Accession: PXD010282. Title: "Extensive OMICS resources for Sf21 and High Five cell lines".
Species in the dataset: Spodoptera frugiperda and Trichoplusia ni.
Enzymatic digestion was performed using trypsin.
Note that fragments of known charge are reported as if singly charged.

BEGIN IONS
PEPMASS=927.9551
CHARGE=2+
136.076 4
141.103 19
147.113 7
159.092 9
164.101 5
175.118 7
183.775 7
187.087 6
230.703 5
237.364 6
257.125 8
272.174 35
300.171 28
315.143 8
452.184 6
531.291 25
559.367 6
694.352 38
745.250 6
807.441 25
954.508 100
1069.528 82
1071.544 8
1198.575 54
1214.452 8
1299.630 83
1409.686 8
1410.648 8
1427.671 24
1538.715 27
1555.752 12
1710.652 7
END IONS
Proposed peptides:
* LWQQTEN(deam)FIYSTAPR (confident)
PTMs: deamidation on N7; Chemical formula: C85H123N21O26; Error: +0.4 ppm; Bond coverage: 11 of 14; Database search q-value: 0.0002; Measured neutral mass: 1853.896 Da; Order not shown by the fragments: L1-W2, S11-A13
What each peak is: 954.508 is y8, 1299.630 is y11, 1069.528 is y9, 1198.575 is y10, 694.352 is y6, 272.174 is y2, 300.171 is b2, 1538.715 is y13-NH3, 531.291 is y5, 807.441 is y7, 1427.671 is y12, 1555.752 is y13, 159.092 is immonium W, 1410.648 is y12-NH3, 257.125 is QQ internal, 1409.686 is y12-H2O, 315.143 is WQ internal, 175.118 is y1, 136.076 is immonium Y